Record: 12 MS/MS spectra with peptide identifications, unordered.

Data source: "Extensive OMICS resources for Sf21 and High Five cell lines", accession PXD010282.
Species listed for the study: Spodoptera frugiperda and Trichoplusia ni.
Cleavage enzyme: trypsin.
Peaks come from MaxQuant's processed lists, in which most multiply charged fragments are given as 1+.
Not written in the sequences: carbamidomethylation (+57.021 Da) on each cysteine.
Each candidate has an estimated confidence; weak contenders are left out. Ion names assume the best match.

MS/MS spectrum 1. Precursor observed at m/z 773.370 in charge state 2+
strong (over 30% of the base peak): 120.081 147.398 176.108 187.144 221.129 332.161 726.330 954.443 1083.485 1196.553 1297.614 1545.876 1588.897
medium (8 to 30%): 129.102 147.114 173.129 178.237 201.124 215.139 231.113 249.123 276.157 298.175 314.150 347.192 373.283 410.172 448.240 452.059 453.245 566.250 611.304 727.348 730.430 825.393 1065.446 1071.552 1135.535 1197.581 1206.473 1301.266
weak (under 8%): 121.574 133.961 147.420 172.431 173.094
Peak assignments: 120.081 imm. F; 129.102 y1-H2O; 147.114 y1; 173.094 int TA; 187.144 int TL-CO; 215.139 int TL; 221.129 a2; 231.113 b2-H2O; 249.123 b2; 276.157 y2; 332.161 b3-H2O; 347.192 y3; 448.240 y4; 611.304 y5; 726.330 y6; 825.393 y7; 954.443 y8; 1083.485 y9; 1297.614 y11
Rank 1: FTTLEEVDYTAEK (99%)
Chemical formula: C69H104N14O26 | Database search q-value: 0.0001

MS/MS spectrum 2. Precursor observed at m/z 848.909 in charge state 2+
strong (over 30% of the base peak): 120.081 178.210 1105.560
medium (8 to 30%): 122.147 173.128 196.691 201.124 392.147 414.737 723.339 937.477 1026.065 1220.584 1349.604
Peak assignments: 120.081 imm. F; 173.128 a2; 201.124 b2; 392.147 int FED; 723.339 y6; 937.477 y8; 1105.560 y10; 1220.584 y11; 1349.604 y12
Rank 1: SLFEDPATLSSICEK (90%)
Chemical formula: C73H117N17O27S | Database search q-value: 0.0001

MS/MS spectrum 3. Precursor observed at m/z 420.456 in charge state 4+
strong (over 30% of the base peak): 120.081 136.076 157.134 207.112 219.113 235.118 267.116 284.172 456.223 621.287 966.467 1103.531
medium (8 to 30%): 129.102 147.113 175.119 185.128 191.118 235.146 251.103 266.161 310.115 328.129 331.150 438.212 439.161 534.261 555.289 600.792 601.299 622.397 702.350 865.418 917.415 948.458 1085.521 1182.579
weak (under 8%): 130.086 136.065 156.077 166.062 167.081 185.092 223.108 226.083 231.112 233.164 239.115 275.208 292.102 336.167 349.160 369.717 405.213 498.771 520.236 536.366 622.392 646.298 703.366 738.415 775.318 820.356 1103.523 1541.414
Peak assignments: 120.081 imm. F; 129.102 y1-H2O; 130.086 y1-NH3; 136.076 imm. Y; 147.113 y1; 157.134 a2; 185.128 b2; 235.118 int PH; 239.115 int HT; 266.161 y2-H2O; 284.172 y2; 310.115 int GDH; 336.167 int PHT; 438.212 y4-H2O; 456.223 y4; 555.289 y5; 600.792 y10 2+; 601.299 y10 2+ 13C; 646.298 int PHTYF; 702.350 y6; 865.418 y7; 948.458 y8-H2O; 966.467 y8; 1085.521 y9-H2O; 1103.523 y9; 1182.579 y10-H2O
Rank 1: LAYMPHTYFVGDHK (99%)
Chemical formula: C79H111N19O20S | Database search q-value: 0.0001

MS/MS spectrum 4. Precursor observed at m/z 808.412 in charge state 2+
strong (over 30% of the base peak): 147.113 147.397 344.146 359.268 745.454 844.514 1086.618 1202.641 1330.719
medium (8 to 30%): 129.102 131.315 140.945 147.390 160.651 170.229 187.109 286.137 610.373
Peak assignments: 129.102 y1-H2O; 147.113 y1; 286.137 b3; 344.146 int DVE; 359.268 y3; 745.454 y7; 844.514 y8; 1086.618 y11
Rank 1: ADVEDGNAVDTGILVK (90%)
Chemical formula: C68H114N18O27 | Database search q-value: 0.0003

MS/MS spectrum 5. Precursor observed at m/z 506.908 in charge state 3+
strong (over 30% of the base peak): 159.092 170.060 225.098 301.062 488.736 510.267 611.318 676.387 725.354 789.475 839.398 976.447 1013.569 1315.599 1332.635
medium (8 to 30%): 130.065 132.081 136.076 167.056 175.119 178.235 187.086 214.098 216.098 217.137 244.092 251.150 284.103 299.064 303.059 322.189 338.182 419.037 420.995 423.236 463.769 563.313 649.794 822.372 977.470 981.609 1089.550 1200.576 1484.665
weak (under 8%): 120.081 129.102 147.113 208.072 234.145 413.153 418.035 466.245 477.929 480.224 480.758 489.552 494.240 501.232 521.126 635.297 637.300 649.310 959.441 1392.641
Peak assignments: 120.081 imm. F; 159.092 imm. W; 175.119 y1; 216.098 int NT; 244.092 int NE; 251.150 int LH; 284.103 b2-NH3; 322.189 y2; 413.153 b3-NH3; 423.236 y3; 480.224 y8-NH3 2+; 488.736 y8 2+; 494.240 int NELH; 501.232 prec-NH3 3+; 510.267 y4; 611.318 y5; 725.354 y6; 822.372 y7-NH3; 839.398 y7; 959.441 y8-NH3; 976.447 y8; 1089.550 y9; 1200.576 y10-H2O; 1315.599 y11-NH3; 1332.635 y11
Rank 1: WNELHNNTSTFR (99%)
Chemical formula: C66H95N21O21 | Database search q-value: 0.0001

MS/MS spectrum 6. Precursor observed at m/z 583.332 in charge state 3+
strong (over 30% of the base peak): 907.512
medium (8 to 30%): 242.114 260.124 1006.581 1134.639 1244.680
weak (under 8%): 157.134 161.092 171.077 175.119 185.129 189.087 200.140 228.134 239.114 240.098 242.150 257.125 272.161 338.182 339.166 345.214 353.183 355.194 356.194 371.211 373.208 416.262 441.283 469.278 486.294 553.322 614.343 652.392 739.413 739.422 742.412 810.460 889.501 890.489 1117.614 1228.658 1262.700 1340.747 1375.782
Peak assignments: 157.134 int AI-CO; 161.092 a2; 171.077 b2-H2O; 175.119 y1; 185.129 int AI; 189.087 b2; 200.140 int QV-CO; 228.134 int QV; 242.114 b3-H2O; 242.150 int LQ; 257.125 int QQ; 260.124 b3; 272.161 int SAI; 345.214 a4; 355.194 b4-H2O; 356.194 int QQV; 373.208 b4; 416.262 y3; 469.278 int LQQV; 486.294 b5; 553.322 y4; 652.392 y5; 739.422 y6; 742.412 b7; 810.460 y7; 889.501 y8-H2O; 890.489 y8-NH3; 907.512 y8; 1006.581 y9; 1117.614 y10-NH3; 1134.639 y10; 1244.680 y11-H2O; 1262.700 y11; 1375.782 y12
Rank 1: TSAILQQVPASVHQIR (99%)
Chemical formula: C76H130N24O23 | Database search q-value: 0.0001

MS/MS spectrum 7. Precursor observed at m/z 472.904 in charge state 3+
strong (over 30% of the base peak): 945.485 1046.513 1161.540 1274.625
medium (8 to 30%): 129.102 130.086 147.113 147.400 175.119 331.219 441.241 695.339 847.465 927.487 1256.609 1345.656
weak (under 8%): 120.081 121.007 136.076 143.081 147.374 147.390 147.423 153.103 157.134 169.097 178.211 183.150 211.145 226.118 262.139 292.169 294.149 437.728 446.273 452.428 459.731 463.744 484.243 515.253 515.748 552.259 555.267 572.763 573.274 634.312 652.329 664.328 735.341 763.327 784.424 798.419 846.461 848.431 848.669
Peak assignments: 120.081 imm. F; 143.081 b2; 175.119 y1; 331.219 y2; 459.731 y7 2+; 572.763 y9-NH3 2+; 652.329 y5-H2O; 664.328 y11-H2O 2+; 1046.513 y8; 1161.540 y9; 1256.609 y10-H2O; 1274.625 y10; 1345.656 y11
Rank 1: AAIDQFTHSDRR (99%)
Chemical formula: C59H93N21O20 | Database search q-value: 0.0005

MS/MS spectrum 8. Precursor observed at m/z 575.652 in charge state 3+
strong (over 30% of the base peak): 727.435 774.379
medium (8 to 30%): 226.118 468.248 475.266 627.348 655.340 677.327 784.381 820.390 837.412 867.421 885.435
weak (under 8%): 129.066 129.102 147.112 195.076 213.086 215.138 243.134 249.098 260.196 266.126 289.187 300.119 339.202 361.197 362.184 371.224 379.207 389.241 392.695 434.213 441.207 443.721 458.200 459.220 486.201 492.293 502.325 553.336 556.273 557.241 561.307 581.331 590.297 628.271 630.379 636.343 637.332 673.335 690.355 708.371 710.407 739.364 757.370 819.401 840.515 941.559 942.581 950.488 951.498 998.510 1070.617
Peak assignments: 129.066 b2; 129.102 y1-H2O; 147.112 y1; 213.086 int DP; 215.138 int TL; 226.118 int PQ; 243.134 int IE; 260.196 y2; 339.202 int LPQ; 371.224 y3-H2O; 389.241 y3; 392.695 b8 2+; 434.213 b9-H2O 2+; 441.207 b5-H2O; 459.220 b5; 468.248 int PQIE; 502.325 y4; 556.273 b6; 581.331 int PQIEL; 627.348 a7; 630.379 y5; 637.332 b7-H2O; 655.340 b7; 710.407 y6-NH3; 727.435 y6; 784.381 b8; 840.515 y7; 867.421 b9-H2O; 885.435 b9; 941.559 y8; 998.510 b10; 1070.617 y9
Rank 1: GASKDPVETLPQIELK (99%)
Chemical formula: C76H129N19O26 | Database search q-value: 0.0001

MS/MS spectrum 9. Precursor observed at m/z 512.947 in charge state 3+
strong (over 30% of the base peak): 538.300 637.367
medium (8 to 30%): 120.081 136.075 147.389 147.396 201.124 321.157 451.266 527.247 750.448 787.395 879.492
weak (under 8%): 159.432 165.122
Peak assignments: 136.075 imm. Y; 201.124 int SL; 321.157 y2-NH3; 451.266 y3; 527.247 b6-H2O; 538.300 y4; 637.367 y5; 750.448 y6; 879.492 y7
Rank 1: LTSDGALEIVSLYR (90%)
Chemical formula: C68H113N17O23 | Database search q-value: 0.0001

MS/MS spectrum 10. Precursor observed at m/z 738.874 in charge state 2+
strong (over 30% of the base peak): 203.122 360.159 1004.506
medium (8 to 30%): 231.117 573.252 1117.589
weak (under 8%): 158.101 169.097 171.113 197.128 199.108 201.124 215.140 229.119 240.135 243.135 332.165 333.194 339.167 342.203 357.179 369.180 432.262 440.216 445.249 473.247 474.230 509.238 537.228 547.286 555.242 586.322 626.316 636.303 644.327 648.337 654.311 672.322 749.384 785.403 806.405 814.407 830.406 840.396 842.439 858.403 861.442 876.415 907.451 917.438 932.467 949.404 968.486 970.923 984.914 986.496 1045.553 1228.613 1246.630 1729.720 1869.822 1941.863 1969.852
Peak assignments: 171.113 int PT-CO; 199.108 int PT; 201.124 int VE-CO; 203.122 a2; 215.140 int EI-CO; 229.119 int VE; 231.117 b2; 243.135 int EI; 332.165 a3; 333.194 y2; 342.203 int VEI; 357.179 int PTGT; 360.159 b3; 432.262 y3; 445.249 a4; 473.247 b4; 547.286 y4; 573.252 int PTGTTD; 648.337 y5; 749.384 y6; 806.405 y7; 907.451 y8; 986.496 y9-H2O; 1004.506 y9; 1117.589 y10; 1228.613 y11-H2O; 1246.630 y11
Rank 1: MVEIPTGTTDVWK (99%)
Chemical formula: C66H105N15O21S | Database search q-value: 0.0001

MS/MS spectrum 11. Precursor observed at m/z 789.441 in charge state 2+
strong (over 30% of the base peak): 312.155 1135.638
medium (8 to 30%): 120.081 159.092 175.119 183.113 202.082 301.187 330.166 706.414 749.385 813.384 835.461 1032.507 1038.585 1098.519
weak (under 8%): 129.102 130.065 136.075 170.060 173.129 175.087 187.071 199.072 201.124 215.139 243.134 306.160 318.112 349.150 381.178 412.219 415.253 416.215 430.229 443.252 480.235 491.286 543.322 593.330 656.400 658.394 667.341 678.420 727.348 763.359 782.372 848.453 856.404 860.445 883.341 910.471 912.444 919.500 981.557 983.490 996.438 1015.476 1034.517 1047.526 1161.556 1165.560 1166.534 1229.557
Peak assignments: 129.102 y1-H2O; 173.129 a2; 183.113 b2-H2O; 201.124 b2; 215.139 int EL-CO; 243.134 int EL; 301.187 y3; 312.155 b3-H2O; 330.166 b3; 381.178 int PGPE; 412.219 y4-H2O; 415.253 a4; 430.229 y4; 443.252 b4; 491.286 y9 2+; 593.330 int PGPEVL; 656.400 y6; 981.557 y9; 1038.585 y10; 1135.638 y11
Rank 1: LSELPGPEVLLEPGK (99%)
Chemical formula: C72H120N16O23 | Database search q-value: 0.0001

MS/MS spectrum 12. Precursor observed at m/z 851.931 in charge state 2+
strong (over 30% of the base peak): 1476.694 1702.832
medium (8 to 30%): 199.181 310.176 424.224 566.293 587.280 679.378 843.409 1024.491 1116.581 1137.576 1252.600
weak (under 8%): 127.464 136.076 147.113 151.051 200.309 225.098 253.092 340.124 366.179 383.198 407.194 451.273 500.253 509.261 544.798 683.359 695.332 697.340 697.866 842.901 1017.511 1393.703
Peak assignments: 136.076 imm. Y; 147.113 y1; 199.181 a2; 225.098 int SH; 253.092 int HD; 310.176 y2; 340.124 int SHD; 366.179 int HDI; 407.194 y3-NH3; 424.224 y3; 451.273 b4; 500.253 b9-H2O 2+; 509.261 b9 2+; 566.293 b5; 587.280 y4; 679.378 b6; 695.332 y11 2+; 697.340 b12 2+; 843.409 prec-NH3 2+; 1017.511 b9; 1024.491 y8; 1116.581 b10; 1137.576 y9; 1252.600 y10; 1393.703 b12; 1476.694 y12
Rank 1: LISHDIHSNVYNYK (99%)
Chemical formula: C77H115N21O23 | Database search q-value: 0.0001